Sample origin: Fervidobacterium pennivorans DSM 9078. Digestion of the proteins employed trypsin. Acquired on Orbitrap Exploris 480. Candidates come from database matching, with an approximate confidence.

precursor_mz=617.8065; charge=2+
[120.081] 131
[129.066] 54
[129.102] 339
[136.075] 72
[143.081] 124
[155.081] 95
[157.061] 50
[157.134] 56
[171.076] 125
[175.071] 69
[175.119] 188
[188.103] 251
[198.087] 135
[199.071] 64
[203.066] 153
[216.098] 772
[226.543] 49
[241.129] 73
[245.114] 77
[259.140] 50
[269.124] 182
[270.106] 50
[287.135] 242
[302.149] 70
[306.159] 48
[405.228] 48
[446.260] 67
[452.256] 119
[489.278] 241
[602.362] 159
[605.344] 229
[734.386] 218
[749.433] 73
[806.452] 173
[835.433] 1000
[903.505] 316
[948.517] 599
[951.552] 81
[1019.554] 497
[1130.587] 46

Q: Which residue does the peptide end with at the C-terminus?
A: R (arginine).

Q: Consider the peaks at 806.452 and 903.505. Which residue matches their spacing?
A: Gap of 97.053 observed, consistent with residue mass 97.053 for proline (P).

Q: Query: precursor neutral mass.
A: 1233.598 Da, from (m/z − 1.00728) × 2.

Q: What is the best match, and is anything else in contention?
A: SDEPGFIGSVAR
Estimated confidence: 0.99
Competing matches: n/a

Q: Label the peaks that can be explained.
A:
120.081: imm(F)
175.071: a2
175.119: y1
203.066: b2
302.149: PGF internal
452.256: y9++
489.278: y5
602.362: y6
749.433: y7
806.452: y8
903.505: y9

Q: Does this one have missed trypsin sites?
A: It has none.

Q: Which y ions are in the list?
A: y1, y5, y6, y7, y8 and y9.

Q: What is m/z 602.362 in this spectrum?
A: mz=602.362; ion=y6; description=the last 6 residues (IGSVAR), charge 1+